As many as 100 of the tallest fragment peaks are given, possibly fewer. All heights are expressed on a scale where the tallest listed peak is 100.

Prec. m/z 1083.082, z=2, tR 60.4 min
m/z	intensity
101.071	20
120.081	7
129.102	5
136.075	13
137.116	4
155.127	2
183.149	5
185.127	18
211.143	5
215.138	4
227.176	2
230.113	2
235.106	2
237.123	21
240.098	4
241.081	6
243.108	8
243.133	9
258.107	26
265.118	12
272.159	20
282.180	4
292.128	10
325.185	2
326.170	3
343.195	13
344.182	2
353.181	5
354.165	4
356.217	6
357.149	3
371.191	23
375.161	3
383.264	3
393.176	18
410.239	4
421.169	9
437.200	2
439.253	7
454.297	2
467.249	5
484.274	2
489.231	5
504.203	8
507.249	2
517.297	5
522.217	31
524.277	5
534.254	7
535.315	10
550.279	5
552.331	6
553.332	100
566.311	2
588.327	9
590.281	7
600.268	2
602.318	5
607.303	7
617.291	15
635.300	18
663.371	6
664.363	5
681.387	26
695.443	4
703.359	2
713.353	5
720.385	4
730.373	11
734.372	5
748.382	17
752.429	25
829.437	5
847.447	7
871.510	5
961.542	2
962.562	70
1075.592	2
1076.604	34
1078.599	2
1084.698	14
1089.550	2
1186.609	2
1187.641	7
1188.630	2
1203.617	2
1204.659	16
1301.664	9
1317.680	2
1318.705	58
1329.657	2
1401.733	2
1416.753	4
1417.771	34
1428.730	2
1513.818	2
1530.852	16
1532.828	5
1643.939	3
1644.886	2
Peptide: TYQELLVNQNPIAQPLASR[Label:13C(6)15N(4)] 99%
Formula: C89[13C]6H155N23[15N]4O30; Matched intensity: 83%; Backbone bonds with an ion: 15 of 18; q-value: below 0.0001; Protein: H/ACA ribonucleoprotein complex subunit 2 (NHP2, Q9NX24); Taxon: Homo sapiens; Precursor neutral mass: 2164.149 Da; Order taken from the database: T1-Y2, P11-I12, P15-L16
Marked peaks:
185.127,y1
272.159,y2
343.195,y3
553.332,y5
681.387,y6
752.429,y7
962.562,y9
1076.604,y10
1204.659,y11
1318.705,y12
1417.771,y13
1530.852,y14
1643.939,y15
265.118,b2
393.176,b3
522.217,b4
635.300,b5
748.382,b6
847.447,b7
1089.550,b9
325.185,y3-H2O
326.170,y3-NH3
439.253,y4-NH3
535.315,y5-H2O
663.371,y6-H2O
664.363,y6-NH3
1187.641,y11-NH3
1301.664,y12-NH3
1513.818,y14-NH3
375.161,b3-H2O
504.203,b4-H2O
617.291,b5-H2O
730.373,b6-H2O
829.437,b7-H2O
237.123,a2
607.303,a5
720.385,a6
183.149,internal PI-CO
211.143,internal PI
215.138,internal EL-CO
227.176,internal LL
230.113,internal QE-CO
240.098,internal QE-H2O
243.108,internal NQ
243.133,internal EL
258.107,internal QE
282.180,internal PIA
292.128,internal YQ
353.181,internal QEL-H2O
356.217,internal ELL
357.149,internal NQN
371.191,internal QEL
410.239,internal PIAQ
421.169,internal YQE
484.274,internal QELL
534.254,internal YQEL
101.071,imm(Q)
136.075,imm(Y)

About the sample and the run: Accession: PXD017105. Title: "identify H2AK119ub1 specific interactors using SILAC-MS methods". The sample was sourced from Homo sapiens. Protein digestion was performed with trypsin. Fragment spectra were generated by HCD and measured on Q Exactive.